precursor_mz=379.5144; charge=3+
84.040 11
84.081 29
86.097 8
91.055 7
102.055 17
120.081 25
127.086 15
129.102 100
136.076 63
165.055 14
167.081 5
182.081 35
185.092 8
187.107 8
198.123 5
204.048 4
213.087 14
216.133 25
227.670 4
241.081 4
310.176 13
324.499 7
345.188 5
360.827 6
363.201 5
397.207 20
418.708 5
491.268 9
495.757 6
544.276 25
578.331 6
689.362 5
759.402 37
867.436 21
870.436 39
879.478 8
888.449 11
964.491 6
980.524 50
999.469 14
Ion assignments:
- 182.08: y1
- 310.18: y2
- 397.21: y3
- 544.28: y4
- 759.40: y6
- 888.45: y7
- 870.44: y7-H2O
- 185.09: b2-CH4SO
- 363.20: SKF internal
- 84.08: immonium K-NH3
- 102.06: immonium E
- 120.08: immonium F
- 136.08: immonium Y
Assignment: M(ox)TESKFSKY (0.99)
Calculated monoisotopic mass: 1135.5220 Da
Share of listed intensity explained: 47%
Bonds covered: 6 of 8
Source protein: U2 snRNP-associated SURP motif-containing protein (U2SURP, O15042)
Organism: Homo sapiens
Neutral mass: 1135.521 Da

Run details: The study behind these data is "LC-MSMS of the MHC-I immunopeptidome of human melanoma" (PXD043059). The sample derives from Homo sapiens. Recorded for this sample: extract: MHC class I immunoprecipitated peptides. Was there a digestion step? No, the peptides were measured without protease treatment. Acquired on orbitrap.